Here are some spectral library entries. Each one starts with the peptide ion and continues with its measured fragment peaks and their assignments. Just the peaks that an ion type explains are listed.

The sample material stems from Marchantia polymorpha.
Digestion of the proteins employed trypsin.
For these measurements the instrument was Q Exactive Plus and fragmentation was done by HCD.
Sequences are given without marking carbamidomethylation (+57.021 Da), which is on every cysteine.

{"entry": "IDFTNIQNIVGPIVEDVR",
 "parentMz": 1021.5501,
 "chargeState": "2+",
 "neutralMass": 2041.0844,
 "x": [120.081, 175.119, 200.138, 216.097, 228.134, 229.117, 274.186, 329.181, 356.191, 363.165, 364.149, 376.185, 389.213, 459.222, 476.249, 477.235, 478.188, 518.255, 563.282, 573.265, 574.251, 591.276, 617.324, 676.364, 686.351, 687.334, 704.359, 814.406, 815.389, 827.459, 832.418, 884.481, 929.437, 946.460, 983.549, 1042.520, 1059.544, 1096.635, 1141.583, 1210.675, 1320.726, 1321.707, 1338.734, 1451.819, 1565.858],
 "height": [15, 12, 4, 7, 4, 5, 42, 4, 6, 5, 3, 6, 8, 5, 4, 4, 6, 11, 4, 8, 9, 21, 9, 4, 4, 7, 17, 4, 4, 27, 5, 100, 8, 9, 79, 7, 11, 19, 3, 34, 4, 14, 43, 11, 6],
 "assignment": ["immonium F", "y1", "int. NI-CO", "int. TN", "int. NI", "b2", "y2", "int. TNI", "int. NIQ", "int. FTN", "int. DFT", "b3", "y3", "b4-H2O", "int. FTNI", "b4", "int. DFTN", "y4", "a5", "b5-H2O", "b5-NH3", "b5", "y5", "a6", "b6-H2O", "b6-NH3", "b6", "b7-H2O", "b7-NH3", "y7", "b7", "y8", "b8-NH3", "b8", "y9", "b9-NH3", "b9", "y10", "b10-NH3", "y11", "y12-H2O", "y12-NH3", "y12", "y13", "y14"]}
Conf.: almost certain

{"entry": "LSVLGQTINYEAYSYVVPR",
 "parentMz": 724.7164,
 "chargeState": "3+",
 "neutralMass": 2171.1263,
 "x": [102.055, 136.075, 173.128, 175.119, 187.143, 201.122, 215.139, 223.107, 233.091, 250.119, 251.102, 255.144, 272.171, 278.112, 282.180, 287.134, 293.112, 299.170, 300.191, 329.180, 354.212, 371.239, 385.280, 407.153, 413.275, 470.307, 580.346, 598.354, 633.370, 681.397, 699.399, 720.401, 794.477, 883.464, 908.522, 926.526, 954.501, 1083.545, 1089.589, 1218.624, 1246.612, 1289.664, 1360.653],
 "height": [7, 100, 4, 7, 3, 7, 4, 8, 3, 5, 6, 7, 27, 6, 20, 3, 6, 3, 12, 3, 3, 24, 3, 5, 5, 37, 4, 5, 34, 4, 4, 53, 4, 32, 3, 8, 33, 13, 5, 3, 6, 3, 6],
 "assignment": ["immonium E", "immonium Y", "a2", "y1", "int. TI-CO", "b2", "int. TI", "int. YS-CO", "int. YS-H2O", "int. NY-CO", "int. YS", "y2-NH3", "y2", "int. NY", "b3-H2O", "int. GQT", "int. YE", "int. LGQ", "b3", "int. TIN", "y3-NH3", "y3", "a4", "int. NYE", "b4", "y4", "b6-H2O", "b6", "y5", "b7-H2O", "b7", "y6", "b8-H2O", "y7", "b9-H2O", "b9", "y8", "y9", "b10", "b11", "y10", "b12", "y11"]}
Conf.: almost certain

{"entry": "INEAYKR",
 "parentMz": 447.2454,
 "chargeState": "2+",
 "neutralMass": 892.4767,
 "x": [102.055, 136.075, 173.092, 175.119, 200.139, 201.086, 211.108, 216.097, 226.082, 228.134, 244.092, 303.214, 315.130, 324.675, 333.681, 340.150, 357.176, 382.190, 390.703, 438.238, 438.732, 466.277, 537.314, 648.346, 649.332, 666.356, 763.372, 780.398],
 "height": [11, 6, 5, 36, 9, 4, 14, 6, 4, 31, 13, 8, 5, 11, 7, 3, 8, 11, 57, 3, 16, 21, 54, 7, 3, 77, 22, 100],
 "assignment": ["immonium E", "immonium Y", "int. EA-CO", "y1", "a2", "int. EA", "b2-NH3", "int. NE-CO", "int. NE-H2O", "b2", "int. NE", "y2", "int. NEA", "y5-H2O^2", "y5^2", "b3-NH3", "b3", "y6-NH3^2", "y6^2", "precursor-H2O^2", "precursor-NH3^2", "y3", "y4", "y5-H2O", "y5-NH3", "y5", "y6-NH3", "y6"]}
Conf.: almost certain